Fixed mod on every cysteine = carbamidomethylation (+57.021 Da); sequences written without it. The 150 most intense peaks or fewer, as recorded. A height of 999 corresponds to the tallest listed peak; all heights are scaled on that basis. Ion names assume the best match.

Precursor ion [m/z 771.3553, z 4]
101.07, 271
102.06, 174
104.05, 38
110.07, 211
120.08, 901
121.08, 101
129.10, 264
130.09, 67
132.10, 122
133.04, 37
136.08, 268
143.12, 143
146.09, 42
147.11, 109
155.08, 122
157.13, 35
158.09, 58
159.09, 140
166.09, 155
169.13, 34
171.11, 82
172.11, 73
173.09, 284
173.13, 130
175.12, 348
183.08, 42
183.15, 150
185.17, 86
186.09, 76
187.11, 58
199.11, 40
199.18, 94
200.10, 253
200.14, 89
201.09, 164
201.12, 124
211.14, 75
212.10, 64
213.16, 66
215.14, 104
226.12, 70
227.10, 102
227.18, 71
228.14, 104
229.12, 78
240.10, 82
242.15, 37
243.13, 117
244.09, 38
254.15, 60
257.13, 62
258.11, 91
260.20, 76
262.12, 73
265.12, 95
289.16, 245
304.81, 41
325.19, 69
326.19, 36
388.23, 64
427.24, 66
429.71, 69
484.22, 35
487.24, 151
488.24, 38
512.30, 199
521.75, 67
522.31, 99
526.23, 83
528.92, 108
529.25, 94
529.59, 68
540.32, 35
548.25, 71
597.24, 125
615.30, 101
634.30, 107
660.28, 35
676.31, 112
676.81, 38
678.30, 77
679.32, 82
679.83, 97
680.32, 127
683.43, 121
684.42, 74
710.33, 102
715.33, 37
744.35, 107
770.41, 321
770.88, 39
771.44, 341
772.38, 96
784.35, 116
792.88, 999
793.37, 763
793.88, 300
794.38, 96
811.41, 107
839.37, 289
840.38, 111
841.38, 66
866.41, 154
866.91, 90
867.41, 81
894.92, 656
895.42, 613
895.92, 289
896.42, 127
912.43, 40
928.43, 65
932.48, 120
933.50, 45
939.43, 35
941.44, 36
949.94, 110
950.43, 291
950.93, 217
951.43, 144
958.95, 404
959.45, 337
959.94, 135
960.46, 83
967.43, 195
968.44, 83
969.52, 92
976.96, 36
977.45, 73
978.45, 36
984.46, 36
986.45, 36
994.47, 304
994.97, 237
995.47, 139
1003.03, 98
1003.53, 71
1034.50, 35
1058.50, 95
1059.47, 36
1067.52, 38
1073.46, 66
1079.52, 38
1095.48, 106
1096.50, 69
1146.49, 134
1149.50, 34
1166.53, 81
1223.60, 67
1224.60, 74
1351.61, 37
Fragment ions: 175.12 (y1+ +R) | 512.30 (y4+ +VTH) | 811.41 (y7+ +SPD) | 615.30 (y10++ +FRD) | 679.83 (y11++ +E) | 744.35 (y12++ +E) | 792.88 (y13++ +P) | 528.92 (y13+++) | 866.41 (y14++ +F) | 894.92 (y15++ +G) | 958.95 (y16++ +Q) | 994.47 (y17++ +A) | 1058.50 (y18++ +Q) | 200.10 (b2+ +[+43.0058]-GV) | 597.24 (b5+ +MEH) | 710.33 (b6+ +L) | 839.37 (b7+ +E) | 967.43 (b8+ +Q) | 484.22 (b8++) | 1095.48 (b9+ +Q) | 548.25 (b9++) | 1166.53 (b10+ +A) | 1351.61 (b12+ +QG) | 676.31 (b12++) | 158.09 (y1-NH3+) | 949.94 (y16-H2O++) | 950.43 (y16-NH3++) | 1149.50 (b10-NH3+) | 172.11 (a2+) | 939.43 (a8+) | 173.13 (internal-VT-CO) | 186.09 (internal-QG) | 199.11 (internal-PE-CO) | 201.12 (internal-VT) | 215.14 (internal-LE-CO) | 227.10 (internal-PE) | 240.10 (internal-EQ-H2O) | 243.13 (internal-LE) | 257.13 (internal-QQ) | 258.11 (internal-EQ) | 101.07 (imm(Q)) | 102.06 (imm(E)) | 104.05 (imm(M)) | 110.07 (imm(H)) | 120.08 (imm(F)) | 121.08 (imm(F) iso1) | 529.25 (y13+++ iso1) | 676.81 (b12++ iso1) | 793.37 (y13++ iso1) | 793.88 (y13++ iso2) | 794.38 (y13++ iso3) | 840.38 (b7+ iso1) | 841.38 (b7+ iso2) | 866.91 (y14++ iso1) | 867.41 (y14++ iso2) | 895.42 (y15++ iso1) | 895.92 (y15++ iso2) | 896.42 (y15++ iso3) | 950.93 (y16-NH3++ iso1) | 951.43 (y16-NH3++ iso2) | 959.45 (y16++ iso1) | 959.94 (y16++ iso2) | 968.44 (b8+ iso1) | 994.97 (y17++ iso1) | 995.47 (y17++ iso2)
Peptide: [+43.0058]-GVMEHLEQQAQGFPEEFRDSPDVTHR - very strong
Chemical formula: C131H196N40O45S
Error: -2.5 ppm
Matched intensity: 62%
Bonds covered: 16 of 25
Source protein: Spectrin beta chain, erythrocytic (SPTB, P11277)
Measured neutral mass: 3081.392 Da

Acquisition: Species sampled: Homo sapiens. The protease here was trypsin. The peptide ions were fragmented by HCD.